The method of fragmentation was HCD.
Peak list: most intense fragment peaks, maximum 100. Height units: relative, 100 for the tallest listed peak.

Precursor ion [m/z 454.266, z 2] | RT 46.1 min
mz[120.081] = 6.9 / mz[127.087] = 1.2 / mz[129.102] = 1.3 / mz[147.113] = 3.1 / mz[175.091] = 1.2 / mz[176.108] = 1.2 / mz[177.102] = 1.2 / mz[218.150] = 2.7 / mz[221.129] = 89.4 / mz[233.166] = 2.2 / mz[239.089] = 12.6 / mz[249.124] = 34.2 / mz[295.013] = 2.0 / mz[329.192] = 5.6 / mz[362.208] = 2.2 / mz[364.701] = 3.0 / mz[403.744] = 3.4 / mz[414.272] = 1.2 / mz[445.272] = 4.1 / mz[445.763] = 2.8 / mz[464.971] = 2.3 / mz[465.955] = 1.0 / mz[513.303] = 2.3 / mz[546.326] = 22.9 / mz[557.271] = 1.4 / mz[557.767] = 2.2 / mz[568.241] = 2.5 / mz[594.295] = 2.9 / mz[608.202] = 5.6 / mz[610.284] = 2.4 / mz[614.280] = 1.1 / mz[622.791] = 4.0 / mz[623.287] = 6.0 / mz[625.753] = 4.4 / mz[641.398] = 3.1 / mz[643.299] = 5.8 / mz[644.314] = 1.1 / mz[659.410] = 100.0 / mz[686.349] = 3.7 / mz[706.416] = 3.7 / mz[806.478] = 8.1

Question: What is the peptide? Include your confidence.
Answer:
#1 TFLTNLAK	0.99

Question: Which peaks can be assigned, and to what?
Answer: y1 147.113; y2 218.150; y5 546.326; y6 659.410; y7 806.478; y7++ 403.744; b2 249.124; b3 362.208; y1-H2O 129.102; y6-H2O 641.398; a2 221.129; imm(F) 120.081

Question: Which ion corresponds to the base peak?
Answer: m/z 659.410 is due to y6, that is, the last 6 residues (LTNLAK), charge 1+.

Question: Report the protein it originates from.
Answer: Protocadherin beta-7 (PCDHB7, Q9Y5E2), residues 43 to 50.